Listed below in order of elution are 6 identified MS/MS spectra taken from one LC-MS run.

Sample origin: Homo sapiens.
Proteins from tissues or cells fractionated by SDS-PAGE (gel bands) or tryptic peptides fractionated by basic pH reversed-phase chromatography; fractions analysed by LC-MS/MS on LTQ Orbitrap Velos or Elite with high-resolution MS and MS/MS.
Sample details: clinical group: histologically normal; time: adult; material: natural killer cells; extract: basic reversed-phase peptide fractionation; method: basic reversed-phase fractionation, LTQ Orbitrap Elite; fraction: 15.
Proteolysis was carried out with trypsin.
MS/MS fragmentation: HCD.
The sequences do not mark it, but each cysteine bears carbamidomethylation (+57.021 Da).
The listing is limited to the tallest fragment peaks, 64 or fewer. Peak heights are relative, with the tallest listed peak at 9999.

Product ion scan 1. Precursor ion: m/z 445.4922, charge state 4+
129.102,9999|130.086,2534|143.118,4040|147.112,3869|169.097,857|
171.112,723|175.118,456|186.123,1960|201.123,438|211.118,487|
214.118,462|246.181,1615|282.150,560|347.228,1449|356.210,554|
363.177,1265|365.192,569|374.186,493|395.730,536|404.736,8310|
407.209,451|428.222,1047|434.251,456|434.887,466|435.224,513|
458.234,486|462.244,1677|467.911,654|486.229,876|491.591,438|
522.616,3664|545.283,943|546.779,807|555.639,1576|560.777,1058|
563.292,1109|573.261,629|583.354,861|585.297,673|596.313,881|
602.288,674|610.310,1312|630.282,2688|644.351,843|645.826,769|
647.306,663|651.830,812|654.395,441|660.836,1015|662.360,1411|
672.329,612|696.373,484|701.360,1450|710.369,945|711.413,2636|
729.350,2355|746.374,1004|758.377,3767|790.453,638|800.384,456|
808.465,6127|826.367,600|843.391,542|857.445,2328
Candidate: (carb)-AVAREESGKPGAHVTVK
Certainty: secure
Also possible: none close
Modifications: carbamylation on the N-terminus; Cleavages seen: 10 of 16; Species: Homo sapiens
Peak annotations:
y1-H2O: 129.102
y1-NH3: 130.086
internal-VA-CO: 143.118
y1: 147.112
internal-VA: 171.112
a2: 186.123
internal-VT: 201.123
b2: 214.118
y2: 246.181
y3: 347.228
y7^2: 356.210
internal-PGAH: 363.177
internal-GAHV: 365.192
y8-H2O^2: 395.730
y8^2: 404.736
internal-PGAHV: 462.244
internal-AREE: 486.229
y15^3: 522.616
y16^3: 555.639
internal-PGAHVT: 563.292
y5: 583.354
y6: 654.395
y7: 711.413
y8-H2O: 790.453
y8: 808.465
b8-NH3: 826.367
b8: 843.391

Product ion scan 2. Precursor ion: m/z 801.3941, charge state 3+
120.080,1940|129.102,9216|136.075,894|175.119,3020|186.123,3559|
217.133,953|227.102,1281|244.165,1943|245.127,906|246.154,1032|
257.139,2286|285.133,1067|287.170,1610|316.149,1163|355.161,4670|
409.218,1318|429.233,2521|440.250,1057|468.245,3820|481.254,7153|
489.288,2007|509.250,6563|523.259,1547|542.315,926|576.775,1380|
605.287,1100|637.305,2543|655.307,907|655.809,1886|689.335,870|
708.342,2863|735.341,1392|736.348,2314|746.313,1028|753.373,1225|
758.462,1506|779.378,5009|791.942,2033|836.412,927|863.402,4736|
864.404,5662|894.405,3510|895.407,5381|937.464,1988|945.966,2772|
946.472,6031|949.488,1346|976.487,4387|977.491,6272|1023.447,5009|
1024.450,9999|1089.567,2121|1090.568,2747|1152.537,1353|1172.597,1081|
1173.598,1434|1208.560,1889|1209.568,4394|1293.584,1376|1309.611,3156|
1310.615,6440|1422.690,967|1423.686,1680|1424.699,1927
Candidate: (ac)-SLFHPEQLLSGKEDAANNYAR
Certainty: secure
Also possible: none close
Modifications: acetylation on the N-terminus; Cleavages seen: 10 of 20; Species: Homo sapiens
Peak annotations:
immonium F: 120.080
immonium Y: 136.075
y1: 175.119
y2: 246.154
internal-PEQ: 355.161
y3: 409.218
internal-PEQL: 468.245
b4-H2O: 509.250
y4: 523.259
y5: 637.305
y6: 708.342
b6-H2O: 735.341
y7: 779.378
b7-H2O: 863.402
y8: 894.405
b8-H2O: 976.487
y9: 1023.447
b9-H2O: 1089.567
b9-NH3: 1090.568
y11: 1208.560

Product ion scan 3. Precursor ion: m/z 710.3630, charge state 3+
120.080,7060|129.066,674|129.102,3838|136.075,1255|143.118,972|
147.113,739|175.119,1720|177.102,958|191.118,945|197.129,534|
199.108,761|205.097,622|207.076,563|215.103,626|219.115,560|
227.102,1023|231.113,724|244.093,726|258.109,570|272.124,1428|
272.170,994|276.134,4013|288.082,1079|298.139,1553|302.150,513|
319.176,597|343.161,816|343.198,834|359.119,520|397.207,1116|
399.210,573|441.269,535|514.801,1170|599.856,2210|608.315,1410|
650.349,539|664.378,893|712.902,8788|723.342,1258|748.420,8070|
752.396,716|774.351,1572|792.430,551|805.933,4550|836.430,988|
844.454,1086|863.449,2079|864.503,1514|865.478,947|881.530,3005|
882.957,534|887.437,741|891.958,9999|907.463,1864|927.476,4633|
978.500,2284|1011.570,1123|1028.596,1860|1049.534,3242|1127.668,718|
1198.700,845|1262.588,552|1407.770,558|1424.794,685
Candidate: AGFAGDDAPQ(deam)AVFPSIVGRPR
Certainty: secure
Also possible: none close
Modifications: deamidation on Q10; Cleavages seen: 14 of 20; Species: Homo sapiens
Peak annotations:
immonium F: 120.080
b2: 129.066
y1: 175.119
internal-GF-CO: 177.102
internal-PQ(deam)-CO: 199.108
internal-GF: 205.097
internal-PQ(deam): 227.102
internal-AGD: 244.093
y2: 272.170
b3: 276.134
internal-GDD: 288.082
internal-APQ(deam): 298.139
internal-AGDD: 359.119
internal-PQ(deam)AV: 397.207
y8^2: 441.269
y9^2: 514.801
y11^2: 599.856
y12^2: 664.378
y13^2: 712.902
y14^2: 748.420
y15^2: 805.933
y16^2: 863.449
y8-NH3: 864.503
y8: 881.530
y17-H2O^2: 882.957
y17^2: 891.958
y18^2: 927.476
y9-NH3: 1011.570
y9: 1028.596
y10: 1127.668
y11: 1198.700
y13-NH3: 1407.770
y13: 1424.794

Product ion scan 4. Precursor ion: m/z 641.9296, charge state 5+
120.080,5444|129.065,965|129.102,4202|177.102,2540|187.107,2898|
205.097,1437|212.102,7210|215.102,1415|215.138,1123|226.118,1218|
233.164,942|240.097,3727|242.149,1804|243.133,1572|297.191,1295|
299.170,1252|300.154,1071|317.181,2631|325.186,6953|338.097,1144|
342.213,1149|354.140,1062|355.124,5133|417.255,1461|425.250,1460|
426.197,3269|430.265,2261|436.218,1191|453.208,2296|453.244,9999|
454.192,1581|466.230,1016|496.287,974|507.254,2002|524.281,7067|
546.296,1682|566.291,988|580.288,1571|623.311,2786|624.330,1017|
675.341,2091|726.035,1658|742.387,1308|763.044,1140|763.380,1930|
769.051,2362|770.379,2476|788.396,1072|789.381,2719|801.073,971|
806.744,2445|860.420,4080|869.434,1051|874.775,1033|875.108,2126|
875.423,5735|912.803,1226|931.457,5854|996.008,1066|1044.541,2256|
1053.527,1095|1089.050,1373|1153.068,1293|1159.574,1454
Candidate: QQDVLGFLEANKIGFEEKDIAANEENRK
Certainty: secure
Also possible: none close
Modifications: none; Cleavages seen: 14 of 27; Species: Homo sapiens
Peak annotations:
immonium F: 120.080
y1-H2O: 129.102
internal-GF-CO: 177.102
internal-DV-CO: 187.107
internal-GF: 205.097
internal-DV: 215.102
internal-LE-CO: 215.138
b2-NH3: 240.097
internal-LE: 243.133
internal-DIA: 300.154
b3-H2O: 354.140
b3-NH3: 355.124
y3: 417.255
b4-H2O: 453.208
b4-NH3: 454.192
y8^2: 466.230
y4: 546.296
b5-H2O: 566.291
y10^2: 580.288
b6-H2O: 623.311
y5: 675.341
y19^3: 726.035
y20^3: 769.051
b7-H2O: 770.379
b7: 788.396
y6: 789.381
y21^3: 806.744
y7: 860.420
y23^3: 874.775
y23^3 13C: 875.108
y15^2: 875.423
y8: 931.457
y17^2: 996.008
y9: 1044.541
y20^2: 1153.068
y10: 1159.574

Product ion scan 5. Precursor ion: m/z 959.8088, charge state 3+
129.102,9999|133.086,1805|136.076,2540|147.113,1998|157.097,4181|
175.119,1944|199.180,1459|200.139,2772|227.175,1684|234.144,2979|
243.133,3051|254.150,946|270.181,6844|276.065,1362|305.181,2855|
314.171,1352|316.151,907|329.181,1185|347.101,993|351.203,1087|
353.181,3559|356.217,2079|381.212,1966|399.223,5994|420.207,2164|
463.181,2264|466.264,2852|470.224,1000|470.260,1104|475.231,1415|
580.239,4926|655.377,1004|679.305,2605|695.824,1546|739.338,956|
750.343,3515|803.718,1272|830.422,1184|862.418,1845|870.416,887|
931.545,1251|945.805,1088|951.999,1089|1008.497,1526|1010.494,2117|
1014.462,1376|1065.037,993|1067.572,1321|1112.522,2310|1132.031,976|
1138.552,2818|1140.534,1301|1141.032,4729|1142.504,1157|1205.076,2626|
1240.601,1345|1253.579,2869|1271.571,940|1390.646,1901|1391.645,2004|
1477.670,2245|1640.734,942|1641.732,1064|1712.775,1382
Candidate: (carb)-LLEAKGPVTDVAYSHDGAFLAVCDASK
Certainty: secure
Also possible: none close
Modifications: carbamylation on the N-terminus; Cleavages seen: 20 of 26; Species: Homo sapiens
Peak annotations:
a1: 129.102
immonium Y: 136.076
y1: 147.113
b1: 157.097
internal-AK: 200.139
y2: 234.144
internal-LE: 243.133
internal-GPV: 254.150
b2: 270.181
internal-CD: 276.065
y3: 305.181
internal-LEA: 314.171
internal-VTD: 316.151
internal-EAK: 329.181
internal-CDA: 347.101
b3-H2O: 381.212
b3: 399.223
y4: 420.207
b4: 470.260
y5: 580.239
b6: 655.377
y6: 679.305
y13^2: 695.824
y14^2: 739.338
y7: 750.343
y9: 1010.494
b10: 1067.572
y11: 1138.552
y22^2: 1140.534
y12: 1253.579
y13: 1390.646
y13 13C: 1391.645
y14: 1477.670
y15: 1640.734
y15 13C: 1641.732

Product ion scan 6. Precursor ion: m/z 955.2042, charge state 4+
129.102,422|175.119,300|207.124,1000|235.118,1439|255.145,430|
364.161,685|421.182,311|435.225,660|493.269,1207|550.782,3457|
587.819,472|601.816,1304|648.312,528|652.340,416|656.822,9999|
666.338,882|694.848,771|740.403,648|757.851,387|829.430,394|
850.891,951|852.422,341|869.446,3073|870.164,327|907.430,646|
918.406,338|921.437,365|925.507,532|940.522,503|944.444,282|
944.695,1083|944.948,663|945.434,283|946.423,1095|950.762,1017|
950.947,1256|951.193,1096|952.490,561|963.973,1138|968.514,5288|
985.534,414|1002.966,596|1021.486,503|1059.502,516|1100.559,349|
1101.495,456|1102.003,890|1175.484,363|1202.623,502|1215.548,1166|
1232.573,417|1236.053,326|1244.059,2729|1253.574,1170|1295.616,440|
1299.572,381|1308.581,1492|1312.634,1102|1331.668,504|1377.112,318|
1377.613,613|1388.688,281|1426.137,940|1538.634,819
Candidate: (carb)-ALDRLQEVPHEGPMCDLLWSDPDDRGGWGISPR
Certainty: secure
Also possible: none close
Modifications: carbamylation on the N-terminus; Cleavages seen: 18 of 32
Peak annotations:
y1: 175.119
internal-PH-CO: 207.124
internal-PH: 235.118
y2-NH3: 255.145
internal-PHE: 364.161
internal-PHEG: 421.182
b7^2: 435.225
y9^2: 493.269
y10^2: 550.782
b10^2: 601.816
y12-NH3^2: 648.312
y12^2: 656.822
b11^2: 666.338
b12^2: 694.848
b6: 740.403
y14^2: 757.851
y8: 829.430
y15^2: 850.891
b7-NH3: 852.422
b7: 869.446
y16^2: 907.430
y24^3: 918.406
a8: 940.522
b16^2: 946.423
y25^3: 950.762
precursor-NH3^4: 950.947
precursor-NH3^4 13C: 951.193
y17^2: 963.973
b8: 968.514
y9: 985.534
b17^2: 1002.966
y18^2: 1021.486
b18^2: 1059.502
y10: 1100.559
y19^2: 1101.495
y19^2 13C: 1102.003
b10: 1202.623
y21^2: 1215.548
y22^2: 1244.059
b21^2: 1253.574
y12-NH3: 1295.616
y23-H2O^2: 1299.572
y23^2: 1308.581
y12: 1312.634
b11: 1331.668
y24^2: 1377.112
y24^2 13C: 1377.613
b12: 1388.688